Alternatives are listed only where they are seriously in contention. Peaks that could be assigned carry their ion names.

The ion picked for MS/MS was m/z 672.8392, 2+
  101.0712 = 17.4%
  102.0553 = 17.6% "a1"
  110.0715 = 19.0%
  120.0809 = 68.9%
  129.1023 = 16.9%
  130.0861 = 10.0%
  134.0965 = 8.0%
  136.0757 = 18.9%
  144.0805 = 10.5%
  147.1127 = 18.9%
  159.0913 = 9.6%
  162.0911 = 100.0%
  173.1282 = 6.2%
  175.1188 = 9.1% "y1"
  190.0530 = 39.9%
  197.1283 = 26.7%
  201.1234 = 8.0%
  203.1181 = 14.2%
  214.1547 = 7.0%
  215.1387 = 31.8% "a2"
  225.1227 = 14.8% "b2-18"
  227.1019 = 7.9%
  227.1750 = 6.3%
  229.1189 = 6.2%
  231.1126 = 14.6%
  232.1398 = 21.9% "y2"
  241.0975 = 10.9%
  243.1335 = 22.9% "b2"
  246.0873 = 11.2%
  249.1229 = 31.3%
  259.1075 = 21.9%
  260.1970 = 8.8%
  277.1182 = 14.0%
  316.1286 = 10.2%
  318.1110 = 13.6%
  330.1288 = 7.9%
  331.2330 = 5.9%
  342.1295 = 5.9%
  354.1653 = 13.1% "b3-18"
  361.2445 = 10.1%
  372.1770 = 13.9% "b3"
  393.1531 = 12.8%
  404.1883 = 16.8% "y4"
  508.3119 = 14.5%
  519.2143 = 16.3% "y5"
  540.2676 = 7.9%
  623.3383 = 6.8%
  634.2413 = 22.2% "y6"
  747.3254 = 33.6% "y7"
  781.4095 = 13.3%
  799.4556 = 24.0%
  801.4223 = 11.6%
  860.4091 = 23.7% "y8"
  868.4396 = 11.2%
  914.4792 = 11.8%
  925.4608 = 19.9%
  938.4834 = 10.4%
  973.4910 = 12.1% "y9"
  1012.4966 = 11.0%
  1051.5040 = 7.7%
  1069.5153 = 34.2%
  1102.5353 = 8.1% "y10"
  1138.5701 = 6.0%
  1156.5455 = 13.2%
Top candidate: ELELLLDDGDGR (0.99)
Theoretical neutral mass: 1343.6569 Da; Matched intensity: 26%; Measured neutral mass: 1343.664 Da; Residues whose order the peaks leave open: E1-L2, G9-D10

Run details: The sample comes from Drosophila melanogaster. Proteins were proteolysed with trypsin. Instrument: Q Exactive; fragmentation: HCD.